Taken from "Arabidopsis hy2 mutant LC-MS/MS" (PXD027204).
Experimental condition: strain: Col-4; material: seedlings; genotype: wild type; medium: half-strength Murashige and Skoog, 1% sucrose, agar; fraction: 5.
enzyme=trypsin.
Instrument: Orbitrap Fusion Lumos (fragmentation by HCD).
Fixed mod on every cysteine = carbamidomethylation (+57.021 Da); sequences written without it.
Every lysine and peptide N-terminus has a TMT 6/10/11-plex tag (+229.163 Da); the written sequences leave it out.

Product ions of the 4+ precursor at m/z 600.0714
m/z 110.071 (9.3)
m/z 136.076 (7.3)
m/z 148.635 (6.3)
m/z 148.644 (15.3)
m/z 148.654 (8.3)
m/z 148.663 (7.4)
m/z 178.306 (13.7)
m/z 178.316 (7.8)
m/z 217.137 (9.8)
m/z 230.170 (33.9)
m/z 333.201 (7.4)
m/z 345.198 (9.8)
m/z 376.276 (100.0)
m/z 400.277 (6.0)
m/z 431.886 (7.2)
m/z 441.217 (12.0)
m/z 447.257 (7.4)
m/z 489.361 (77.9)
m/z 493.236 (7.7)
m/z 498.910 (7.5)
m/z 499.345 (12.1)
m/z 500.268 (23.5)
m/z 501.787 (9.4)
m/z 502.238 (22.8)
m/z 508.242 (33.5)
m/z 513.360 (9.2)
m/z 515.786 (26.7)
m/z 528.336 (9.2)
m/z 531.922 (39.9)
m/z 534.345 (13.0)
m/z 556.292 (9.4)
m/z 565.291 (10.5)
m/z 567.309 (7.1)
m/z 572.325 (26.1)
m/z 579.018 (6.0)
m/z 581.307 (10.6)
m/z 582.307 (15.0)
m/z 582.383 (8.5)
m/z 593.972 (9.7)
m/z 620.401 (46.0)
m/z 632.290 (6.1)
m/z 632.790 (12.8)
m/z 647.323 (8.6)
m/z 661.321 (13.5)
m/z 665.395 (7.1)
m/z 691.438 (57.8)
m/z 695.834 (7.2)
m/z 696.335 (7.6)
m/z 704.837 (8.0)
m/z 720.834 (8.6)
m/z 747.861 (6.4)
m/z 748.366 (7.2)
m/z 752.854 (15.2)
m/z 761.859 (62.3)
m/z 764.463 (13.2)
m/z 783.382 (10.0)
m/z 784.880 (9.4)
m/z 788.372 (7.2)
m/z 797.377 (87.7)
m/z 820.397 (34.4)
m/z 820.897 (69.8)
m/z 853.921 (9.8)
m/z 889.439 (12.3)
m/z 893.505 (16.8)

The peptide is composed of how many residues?
17 amino acid residues.

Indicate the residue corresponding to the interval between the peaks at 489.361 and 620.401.
The residue mass of methionine (M) is 131.040, which matches the gap of 131.040.

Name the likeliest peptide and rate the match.
GQIHVEHMCSNALAMIK
Conf.: 99%

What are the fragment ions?
110.07 immonium H | 230.17 whole tag | 333.20 b4(2+) | 376.28 y1 | 441.22 b9(3+) | 447.26 b6(2+) | 489.36 y2 | 508.24 b11(3+) | 515.79 b7(2+) | 528.34 b3 | 531.92 b12(3+) | 581.31 b8(2+) | 620.40 y3 | 661.32 b9(2+) | 665.40 b4 | 691.44 y4 | 695.83 b10-18(2+) | 696.34 b10-18(2+) M+1 | 704.84 b10(2+) | 752.85 b11-18(2+) | 761.86 b11(2+) | 764.46 b5 | 788.37 b12-18(2+) | 797.38 b12(2+) | 853.92 b13(2+) | 889.44 b14(2+) | 893.51 b6

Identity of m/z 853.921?
At m/z 853.921: b13(2+), corresponding to the first 13 residues (GQIHVEHMCSNAL), charge 2+.

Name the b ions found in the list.
b3, b4, b5, b6, b7, b8, b9, b10, b11, b12, b13 and b14.

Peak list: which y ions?
y1, y2, y3 and y4.